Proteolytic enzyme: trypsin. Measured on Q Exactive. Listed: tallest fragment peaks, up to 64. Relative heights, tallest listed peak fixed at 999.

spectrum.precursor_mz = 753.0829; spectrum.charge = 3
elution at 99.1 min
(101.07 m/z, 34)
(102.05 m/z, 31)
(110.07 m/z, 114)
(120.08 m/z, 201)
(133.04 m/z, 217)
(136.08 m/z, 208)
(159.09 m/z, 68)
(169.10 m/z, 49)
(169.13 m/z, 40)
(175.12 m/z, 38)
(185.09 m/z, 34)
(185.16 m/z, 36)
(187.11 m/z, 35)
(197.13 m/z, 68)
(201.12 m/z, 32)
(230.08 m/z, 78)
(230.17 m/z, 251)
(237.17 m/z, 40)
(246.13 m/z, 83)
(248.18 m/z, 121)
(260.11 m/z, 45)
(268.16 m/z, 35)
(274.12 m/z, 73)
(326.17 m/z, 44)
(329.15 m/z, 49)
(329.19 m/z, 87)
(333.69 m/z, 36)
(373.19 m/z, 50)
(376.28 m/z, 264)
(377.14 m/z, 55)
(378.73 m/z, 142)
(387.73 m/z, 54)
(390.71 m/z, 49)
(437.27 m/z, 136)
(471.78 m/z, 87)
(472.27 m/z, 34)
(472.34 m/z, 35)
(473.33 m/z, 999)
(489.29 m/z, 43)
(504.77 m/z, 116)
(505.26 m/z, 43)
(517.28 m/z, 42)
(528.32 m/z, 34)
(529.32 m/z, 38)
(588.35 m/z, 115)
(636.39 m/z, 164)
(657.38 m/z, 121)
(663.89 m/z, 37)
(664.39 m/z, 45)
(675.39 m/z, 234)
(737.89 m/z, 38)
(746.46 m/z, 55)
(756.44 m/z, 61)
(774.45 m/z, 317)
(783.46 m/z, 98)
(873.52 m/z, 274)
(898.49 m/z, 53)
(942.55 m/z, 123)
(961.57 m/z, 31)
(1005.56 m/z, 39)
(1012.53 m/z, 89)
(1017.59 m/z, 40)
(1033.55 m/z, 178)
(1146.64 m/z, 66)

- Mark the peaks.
  - immonium F, 120.08
- immonium C(cam), 133.04
- immonium Y, 136.08
- int(VS-H2O), 169.10
- int(VS), 187.11
- int(TV), 201.12
- int(ND), 230.08
- tag ion, 230.17
- y2(2+), 237.17
- int(C[Carbamidomethyl]L-CO), 246.13
- int(VC[Carbamidomethyl]), 260.11
- int(C[Carbamidomethyl]L), 274.12
- int(VND), 329.15
- int(VC[Carbamidomethyl]L), 373.19
- y1, 376.28
- int(NDF), 377.14
- y2, 473.33
- b3, 489.29
- b4, 588.35
- y3, 636.39
- b5-H2O, 657.38
- b5, 675.39
- a6, 746.46
- b6-H2O, 756.44
- b6, 774.45
- y4, 783.46
- b7, 873.52
- y5, 898.49
- a8, 1005.56
- y6, 1012.53
- b8, 1033.55
- b9, 1146.64

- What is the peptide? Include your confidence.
  [TMT6plex]-TGTVSVVC[Carbamidomethyl]LVNDFYPK[TMT6plex]
How sure: confident, 99%

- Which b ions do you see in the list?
  b3, b4, b5, b6, b7, b8 and b9.